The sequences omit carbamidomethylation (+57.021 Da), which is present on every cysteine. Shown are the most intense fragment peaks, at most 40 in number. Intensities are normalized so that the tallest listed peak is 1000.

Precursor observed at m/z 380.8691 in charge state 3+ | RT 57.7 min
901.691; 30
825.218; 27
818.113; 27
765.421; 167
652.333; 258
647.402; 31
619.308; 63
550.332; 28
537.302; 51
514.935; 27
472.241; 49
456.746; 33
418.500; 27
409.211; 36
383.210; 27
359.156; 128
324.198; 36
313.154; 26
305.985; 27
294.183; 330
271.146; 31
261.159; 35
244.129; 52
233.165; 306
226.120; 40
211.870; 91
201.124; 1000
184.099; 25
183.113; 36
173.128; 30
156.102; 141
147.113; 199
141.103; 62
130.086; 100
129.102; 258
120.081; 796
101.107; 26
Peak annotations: [(101.107, "immonium K"), (120.081, "immonium F"), (129.102, "y1-H2O+"), (130.086, "y1-NH3+"), (147.113, "y1+"), (201.124, "a2+"), (233.165, "int IF-CO"), (244.129, "int DK"), (261.159, "int IF"), (294.183, "y2+"), (359.156, "int DKD"), (383.210, "y6++"), (409.211, "y3+"), (456.746, "y7++"), (472.241, "int IDKD"), (537.302, "y4+"), (652.333, "y5+"), (765.421, "y6+")]
First choice: DIFIDKDFK
Assignment confidence: 0.99
Other possibilities: nothing close
Modified residues: none
Chemical formula: C54H81N11O16
Intensity explained: 83%
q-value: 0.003
Protein: CRISPR-associated Cas3 family helicase (CD630_29780, Q184G8)
Position in protein: 128-136
Observed mass: 1139.585 Da
Residues the ladder does not order: D1-I2

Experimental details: Taxonomy: Clostridioides difficile 630. Recorded for this sample: strain: 630; material: spores; extract: total spore proteins, urea 8 M. Proteolysis: trypsin. How were the spectra acquired? On Q Exactive HF, using HCD.